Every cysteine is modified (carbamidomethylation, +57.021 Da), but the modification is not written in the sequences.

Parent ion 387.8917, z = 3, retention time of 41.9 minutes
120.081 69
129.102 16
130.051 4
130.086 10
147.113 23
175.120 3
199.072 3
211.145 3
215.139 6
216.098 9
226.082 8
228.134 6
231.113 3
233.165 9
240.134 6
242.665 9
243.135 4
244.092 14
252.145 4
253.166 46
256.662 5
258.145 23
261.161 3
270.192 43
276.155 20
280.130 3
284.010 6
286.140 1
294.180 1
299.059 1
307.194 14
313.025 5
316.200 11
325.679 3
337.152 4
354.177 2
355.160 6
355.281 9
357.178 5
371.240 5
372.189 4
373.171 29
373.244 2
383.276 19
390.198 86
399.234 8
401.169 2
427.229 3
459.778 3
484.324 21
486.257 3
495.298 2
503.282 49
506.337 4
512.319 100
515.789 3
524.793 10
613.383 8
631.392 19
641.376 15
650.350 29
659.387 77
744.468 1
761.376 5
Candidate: IRIEFINEK [firm, 99%]
Calculated monoisotopic mass: 1160.6554 Da
Explained intensity: 88%
Observed mass: 1160.653 Da
Peak identities: 120.081 [immonium F]; 129.102 [y1-H2O+]; 130.086 [y1-NH3+]; 147.113 [y1+]; 215.139 [internal IE-CO]; 216.098 [internal NE-CO]; 226.082 [internal NE-H2O]; 228.134 [internal IN]; 233.165 [internal FI-CO]; 243.135 [internal IE]; 244.092 [internal NE]; 252.145 [y4++]; 253.166 [b2-NH3+]; 256.662 [b4++]; 258.145 [y2-H2O+]; 261.161 [internal FI]; 270.192 [b2+]; 276.155 [y2+]; 325.679 [y5++]; 355.281 [a3+]; 357.178 [internal INE]; 372.189 [y3-H2O+]; 373.171 [y3-NH3+]; 383.276 [b3+]; 390.198 [y3+]; 399.234 [internal RIE]; 484.324 [a4+]; 486.257 [y4-NH3+]; 503.282 [y4+]; 512.319 [b4+]; 515.789 [y8-H2O++]; 524.793 [y8++]; 631.392 [a5+]; 641.376 [b5-H2O+]; 650.350 [y5+]; 659.387 [b5+]; 761.376 [y6-H2O+]

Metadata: Biological source: Homo sapiens. For these spectra the fragmentation method was HCD.